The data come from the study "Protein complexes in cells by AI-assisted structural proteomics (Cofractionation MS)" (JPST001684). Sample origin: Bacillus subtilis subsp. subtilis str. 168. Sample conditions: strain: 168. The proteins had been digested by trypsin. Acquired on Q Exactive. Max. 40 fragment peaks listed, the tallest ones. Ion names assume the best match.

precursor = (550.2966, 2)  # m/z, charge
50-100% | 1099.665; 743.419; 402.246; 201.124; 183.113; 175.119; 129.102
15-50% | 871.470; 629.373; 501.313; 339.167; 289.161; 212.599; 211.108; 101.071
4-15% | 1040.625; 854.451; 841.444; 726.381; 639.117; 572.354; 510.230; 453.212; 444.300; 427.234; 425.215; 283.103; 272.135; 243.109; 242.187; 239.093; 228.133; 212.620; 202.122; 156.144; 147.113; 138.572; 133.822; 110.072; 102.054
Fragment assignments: 101.07 = imm Q, 102.05 = a1, 175.12 = y1, 201.12 = a2, 211.11 = b2-18, 228.13 = int VQ, 243.11 = int QN, 272.14 = y2-17, 289.16 = y2, 339.17 = b3-18, 402.25 = y3, 453.21 = b4-18, 501.31 = y4, 510.23 = b5-18, 572.35 = y5, 629.37 = y6, 726.38 = y7-17, 743.42 = y7, 854.45 = y8-17, 871.47 = y8
Candidates, best first:
1. EVQNGAVINR, 0.99
Elemental formula: C45H78N16O16
Mass error: +0.4 ppm
Intensity explained: 59%
Bond coverage: 8 of 9
Protein match: Putative acyl-CoA dehydrogenase YdbM (ydbM, P96608)
Location: 114-123
Protein's organism: Bacillus subtilis
Precursor neutral mass: 1098.579 Da